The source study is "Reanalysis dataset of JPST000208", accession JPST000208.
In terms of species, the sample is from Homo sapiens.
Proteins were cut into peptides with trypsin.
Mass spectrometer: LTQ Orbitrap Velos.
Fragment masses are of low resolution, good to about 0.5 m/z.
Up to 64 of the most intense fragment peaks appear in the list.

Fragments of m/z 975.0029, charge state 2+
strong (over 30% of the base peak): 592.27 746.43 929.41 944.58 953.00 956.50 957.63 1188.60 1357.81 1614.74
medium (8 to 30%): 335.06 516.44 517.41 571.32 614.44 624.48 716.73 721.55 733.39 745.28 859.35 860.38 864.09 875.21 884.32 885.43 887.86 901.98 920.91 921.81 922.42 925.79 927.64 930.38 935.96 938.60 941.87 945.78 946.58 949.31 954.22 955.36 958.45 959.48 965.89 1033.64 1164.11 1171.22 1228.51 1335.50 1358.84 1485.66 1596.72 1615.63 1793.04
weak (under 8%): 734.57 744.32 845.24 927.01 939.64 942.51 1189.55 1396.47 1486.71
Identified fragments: 335.06 y2 +C[Carbamidomethyl]R, 592.27 y4 +KE, 721.55 y5 +E, 1188.60 y10, 1335.50 y11 +F, 746.43 y12++ +R, 860.38 y14++ +VE, 614.44 b5, 1228.51 b11, 1357.81 b12 +E, 1485.66 b13 +K, 1614.74 b14 +E, 845.24 y7-H2O, 959.48 y8-NH3, 744.32 b6-NH3, 956.50 b8-NH3, 1596.72 b14-H2O, 733.39 a6, 965.89 parent-H2O++, 1189.55 y10 M+1, 1358.84 b12 M+1, 1486.71 b13 M+1, 1615.63 b14 M+1
Best candidate: TKVERFPDLAAEKEC[Carbamidomethyl]R [99%]
PTMs: carbamidomethylation on C15
Calculated mass: 1947.9836 Da
Precursor mass error: +3.9 ppm
Share of listed intensity explained: 39%
Bond coverage: 8 of 15
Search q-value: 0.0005
From protein: Coiled-coil domain-containing protein 25 (CCDC25, Q86WR0)
Organism: Homo sapiens